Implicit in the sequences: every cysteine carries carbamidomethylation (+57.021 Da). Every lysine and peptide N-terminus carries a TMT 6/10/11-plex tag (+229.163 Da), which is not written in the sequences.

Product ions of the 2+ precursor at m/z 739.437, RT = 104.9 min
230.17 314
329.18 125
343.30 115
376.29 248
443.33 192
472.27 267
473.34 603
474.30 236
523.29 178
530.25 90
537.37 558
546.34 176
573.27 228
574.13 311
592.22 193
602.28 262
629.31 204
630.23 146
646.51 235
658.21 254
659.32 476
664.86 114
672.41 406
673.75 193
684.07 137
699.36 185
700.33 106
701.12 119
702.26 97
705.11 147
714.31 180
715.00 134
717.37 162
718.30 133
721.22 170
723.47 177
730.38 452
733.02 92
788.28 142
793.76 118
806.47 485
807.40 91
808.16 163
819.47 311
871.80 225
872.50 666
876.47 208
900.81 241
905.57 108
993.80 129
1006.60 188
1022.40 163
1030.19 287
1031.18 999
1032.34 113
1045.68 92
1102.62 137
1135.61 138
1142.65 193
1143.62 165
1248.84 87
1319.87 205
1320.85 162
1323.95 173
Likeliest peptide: LQ(deam)TVFGPEK
Assignment confidence: 99%
Not ruled out: -
Elemental formula: C63[13C]8H114N12[15N]2O19
Share of listed intensity explained: 29%
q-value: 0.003
Measured neutral mass: 1476.859 Da
Peak annotations:
230.17 314 none
329.18 125 none
343.30 115 b1
376.29 248 y1
443.33 192 none
472.27 267 b2
473.34 603 none
474.30 236 none
523.29 178 none
530.25 90 none
537.37 558 none
546.34 176 none
573.27 228 b3
574.13 311 none
592.22 193 none
602.28 262 y3
629.31 204 none
630.23 146 none
646.51 235 none
658.21 254 none
659.32 476 y4
664.86 114 none
672.41 406 b4
673.75 193 none
684.07 137 none
699.36 185 none
700.33 106 none
701.12 119 none
702.26 97 none
705.11 147 none
714.31 180 none
715.00 134 none
717.37 162 none
718.30 133 none
721.22 170 none
723.47 177 none
730.38 452 p-H2O²⁺
733.02 92 none
788.28 142 none
793.76 118 none
806.47 485 y5
807.40 91 y5 M+1
808.16 163 none
819.47 311 b5
871.80 225 none
872.50 666 none
876.47 208 b6
900.81 241 none
905.57 108 y6
993.80 129 none
1006.60 188 y7
1022.40 163 none
1030.19 287 none
1031.18 999 none
1032.34 113 none
1045.68 92 none
1102.62 137 b8
1135.61 138 y8
1142.65 193 none
1143.62 165 none
1248.84 87 none
1319.87 205 none
1320.85 162 none
1323.95 173 none

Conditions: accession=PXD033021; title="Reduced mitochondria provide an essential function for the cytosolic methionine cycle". Sample organism: Paratrimastix pyriformis. Sample details: material: cells; tmt channels: differential centrifugation subcellular fractions (LOPIT). Cleavage enzyme: trypsin. Data were collected with CID fragmentation on Orbitrap Fusion. Fragment masses are of low resolution, good to about 0.5 m/z.